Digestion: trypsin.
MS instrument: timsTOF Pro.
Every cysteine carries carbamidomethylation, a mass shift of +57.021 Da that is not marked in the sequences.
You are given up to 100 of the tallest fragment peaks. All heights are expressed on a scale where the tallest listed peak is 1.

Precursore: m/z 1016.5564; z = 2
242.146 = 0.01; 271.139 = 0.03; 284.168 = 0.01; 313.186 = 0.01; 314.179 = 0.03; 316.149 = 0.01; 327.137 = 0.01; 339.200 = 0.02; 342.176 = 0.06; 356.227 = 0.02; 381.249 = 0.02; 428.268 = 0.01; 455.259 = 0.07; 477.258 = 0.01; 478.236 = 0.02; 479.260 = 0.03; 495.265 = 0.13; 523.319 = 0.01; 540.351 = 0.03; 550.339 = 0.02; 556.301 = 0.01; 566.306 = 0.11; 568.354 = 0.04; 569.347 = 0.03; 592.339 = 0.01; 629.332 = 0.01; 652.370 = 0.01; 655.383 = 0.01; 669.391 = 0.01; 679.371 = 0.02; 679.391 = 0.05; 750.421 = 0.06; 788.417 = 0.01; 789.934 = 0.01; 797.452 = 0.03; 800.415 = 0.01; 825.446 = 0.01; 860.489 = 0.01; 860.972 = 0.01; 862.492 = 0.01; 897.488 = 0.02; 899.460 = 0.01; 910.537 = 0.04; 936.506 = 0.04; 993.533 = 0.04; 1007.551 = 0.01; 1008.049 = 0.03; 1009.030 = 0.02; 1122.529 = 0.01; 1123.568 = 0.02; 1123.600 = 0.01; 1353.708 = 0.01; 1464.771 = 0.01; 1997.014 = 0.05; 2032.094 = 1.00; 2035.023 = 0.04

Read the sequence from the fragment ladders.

The precursor appears at m/z 1016.5564 with charge 2+; its neutral mass is 2031.098 Da.

The y-ion series, read from the C-terminus, with a start of 19.018 (water plus a proton):
y2 284.168: +265.150 = a gap that could be H + K
y4 495.265: +211.097 = a gap that could be N + P
y5 566.306: +71.041 = A
y6 679.391: +113.085 = L/I
y7 750.421: +71.030 = A
y8 936.506: +186.085 = W
y9 993.533: +57.027 = G
y? 1464.771: +471.238 = a gap, left open
Last y ion to MH+: 567.33 = a gap, left open

Start at 1.007 (a proton) and follow the b series from the N-terminus:
b? 242.146: +241.139 = a gap that could be L/I + Q
b? 313.186: +71.040 = A
b? 455.259: +142.073 = perhaps A + A
b? 568.354: +113.095 = L/I
b? 669.391: +101.037 = T
b? 797.452: +128.061 = Q
b? 910.537: +113.085 = L/I
b? 1353.708: +443.171 = a gap, left open

Between the cleavages of b 910.537 and y 993.533, by the precursor mass: 129.04 = E

Together the steps give <241.139>A<142.073>LTQLEGWALA<211.097><265.150>, with each open stretch written as its mass. Leu and Ile weigh the same, so both are written L.

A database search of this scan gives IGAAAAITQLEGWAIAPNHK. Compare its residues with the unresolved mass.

241.139: IGA, 241.143 by calculation
142.073: AA, 142.074 by calculation
211.097: PN, 211.096 by calculation
265.150: HK, 265.154 by calculation
Its calculated mass is 2031.090 Da, and the precursor gives 2031.098.

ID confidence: 99%
Marked peaks:
242.146 b3
271.139 internal-GAAA
284.168 y2
313.186 b4
455.259 b6
477.258 y4-H2O
478.236 y4-NH3
495.265 y4
540.351 a7
550.339 b7-H2O
566.306 y5
568.354 b7
669.391 b8
679.391 y6
750.421 y7
797.452 b9
910.537 b10
936.506 y8
993.533 y9
1007.551 p-H2O²⁺
1008.049 p-NH3²⁺
1353.708 b14
1464.771 y13
2032.094 p